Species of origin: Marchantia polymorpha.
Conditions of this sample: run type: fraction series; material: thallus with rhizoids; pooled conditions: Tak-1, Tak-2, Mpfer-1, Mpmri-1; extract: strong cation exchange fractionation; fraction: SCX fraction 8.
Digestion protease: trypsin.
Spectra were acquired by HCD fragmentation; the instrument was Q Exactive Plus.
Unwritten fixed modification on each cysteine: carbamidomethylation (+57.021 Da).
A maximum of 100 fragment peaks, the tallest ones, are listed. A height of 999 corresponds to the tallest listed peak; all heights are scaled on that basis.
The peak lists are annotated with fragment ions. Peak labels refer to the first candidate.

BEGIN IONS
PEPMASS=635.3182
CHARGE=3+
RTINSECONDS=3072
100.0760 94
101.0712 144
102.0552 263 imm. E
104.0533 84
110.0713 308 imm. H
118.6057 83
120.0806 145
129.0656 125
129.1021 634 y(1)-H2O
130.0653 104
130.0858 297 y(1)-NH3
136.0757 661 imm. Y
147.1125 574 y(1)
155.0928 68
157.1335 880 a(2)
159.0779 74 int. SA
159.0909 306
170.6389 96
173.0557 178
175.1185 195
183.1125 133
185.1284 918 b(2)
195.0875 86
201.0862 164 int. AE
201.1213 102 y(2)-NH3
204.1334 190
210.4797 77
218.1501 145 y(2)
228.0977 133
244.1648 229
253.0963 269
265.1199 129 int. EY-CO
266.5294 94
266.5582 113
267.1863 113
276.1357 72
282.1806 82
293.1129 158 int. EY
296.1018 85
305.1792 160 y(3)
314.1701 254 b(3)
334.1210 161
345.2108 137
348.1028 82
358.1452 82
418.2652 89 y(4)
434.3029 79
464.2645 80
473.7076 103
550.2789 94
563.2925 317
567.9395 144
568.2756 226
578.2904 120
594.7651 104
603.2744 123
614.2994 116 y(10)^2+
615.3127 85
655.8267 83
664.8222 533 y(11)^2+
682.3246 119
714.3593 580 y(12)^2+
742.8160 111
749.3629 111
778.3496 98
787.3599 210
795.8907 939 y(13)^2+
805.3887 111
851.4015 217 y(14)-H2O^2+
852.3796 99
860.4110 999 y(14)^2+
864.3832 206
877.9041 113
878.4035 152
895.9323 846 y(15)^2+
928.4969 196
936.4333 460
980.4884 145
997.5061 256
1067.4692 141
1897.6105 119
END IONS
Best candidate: LAEYVTEHEREELSAK
Assignment confidence: high
Modified residues: none
Molecular formula: C82H130N22O30
Calculated monoisotopic mass: 1902.9323 Da
Share of listed intensity explained: 56%
Species: Marchantia polymorpha